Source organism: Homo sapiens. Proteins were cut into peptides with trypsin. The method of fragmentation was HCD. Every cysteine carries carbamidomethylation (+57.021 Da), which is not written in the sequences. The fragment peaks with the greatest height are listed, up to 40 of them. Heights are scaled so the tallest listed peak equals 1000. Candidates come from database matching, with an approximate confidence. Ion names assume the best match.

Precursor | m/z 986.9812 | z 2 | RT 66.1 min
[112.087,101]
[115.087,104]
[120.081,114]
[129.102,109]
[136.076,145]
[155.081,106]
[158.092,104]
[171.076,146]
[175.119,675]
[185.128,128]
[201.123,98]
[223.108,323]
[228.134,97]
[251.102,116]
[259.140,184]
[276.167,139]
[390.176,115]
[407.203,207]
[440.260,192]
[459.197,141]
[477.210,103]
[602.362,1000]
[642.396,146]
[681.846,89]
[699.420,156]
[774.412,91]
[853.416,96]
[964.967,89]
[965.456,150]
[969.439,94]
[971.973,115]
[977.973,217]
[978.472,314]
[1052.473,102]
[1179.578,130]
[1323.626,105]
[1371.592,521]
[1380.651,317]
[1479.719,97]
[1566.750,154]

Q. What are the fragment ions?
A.
ion	m/z
imm. R-NH3	112.087
imm. F	120.081
imm. Y	136.076
y1-NH3	158.092
y1	175.119
int(VT)	201.123
a2	223.108
int(NL)	228.134
b2	251.102
y2-NH3	259.140
y2	276.167
b3-NH3	390.176
b3	407.203
b4-NH3	477.210
y5	602.362
y7	774.412
y18-NH3(2+)	853.416
parent-H2O(2+)	977.973
parent-NH3(2+)	978.472
b12	1052.473
y12	1179.578
y14	1323.626
b15	1371.592
y15	1380.651
y16	1479.719
y17	1566.750

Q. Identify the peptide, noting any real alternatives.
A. {"SYRSVGGSGGGSFGDNLVTR": "99%"}

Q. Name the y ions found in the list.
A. y1, y2, y5, y7, y12, y14, y15, y16 and y17.

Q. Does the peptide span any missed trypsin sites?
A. 1 skipped, after R3.

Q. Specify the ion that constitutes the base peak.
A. m/z 602.362 is due to y5, that is, the last 5 residues (NLVTR), charge 1+.